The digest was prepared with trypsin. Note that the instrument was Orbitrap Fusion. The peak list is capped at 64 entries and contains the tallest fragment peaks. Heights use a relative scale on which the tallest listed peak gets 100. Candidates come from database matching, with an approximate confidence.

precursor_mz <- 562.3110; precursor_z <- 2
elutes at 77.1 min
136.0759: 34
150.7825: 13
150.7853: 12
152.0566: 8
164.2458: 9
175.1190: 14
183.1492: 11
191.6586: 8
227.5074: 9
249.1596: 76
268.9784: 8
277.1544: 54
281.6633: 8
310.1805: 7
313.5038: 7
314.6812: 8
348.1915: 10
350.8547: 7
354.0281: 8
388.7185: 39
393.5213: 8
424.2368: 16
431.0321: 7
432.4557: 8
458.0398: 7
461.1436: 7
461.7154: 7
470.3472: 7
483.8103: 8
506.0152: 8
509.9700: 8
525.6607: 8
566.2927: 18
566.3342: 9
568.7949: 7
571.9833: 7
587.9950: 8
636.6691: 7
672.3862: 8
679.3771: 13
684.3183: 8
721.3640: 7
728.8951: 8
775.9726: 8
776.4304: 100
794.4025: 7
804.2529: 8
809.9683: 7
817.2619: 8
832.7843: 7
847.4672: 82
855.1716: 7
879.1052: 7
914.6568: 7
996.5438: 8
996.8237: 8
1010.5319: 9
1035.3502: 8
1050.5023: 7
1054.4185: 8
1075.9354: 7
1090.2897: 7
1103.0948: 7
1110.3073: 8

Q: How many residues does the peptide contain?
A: The peptide has 9 residues.

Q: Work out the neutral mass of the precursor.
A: Neutral mass: 1122.607 Da; formula: (m/z − 1.00728) × 2.

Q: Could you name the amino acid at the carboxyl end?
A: Arginine (R)

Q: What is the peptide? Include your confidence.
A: LYAPLYVER
Reliability: very high, 99%

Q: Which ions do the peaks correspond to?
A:
136.0759  Y immonium
175.1190  y1
249.1596  a2
277.1544  b2
348.1915  b3
388.7185  y6^2
424.2368  y7^2
566.2927  y4
679.3771  y5
776.4304  y6
847.4672  y7
1010.5319  y8

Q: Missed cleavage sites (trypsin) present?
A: The peptide contains none.

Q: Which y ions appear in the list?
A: y1, y4, y5, y6, y7 and y8.

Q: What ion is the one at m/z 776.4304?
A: The ion observed at m/z 776.4304 is y6. It represents the last 6 residues (PLYVER), charge 1+.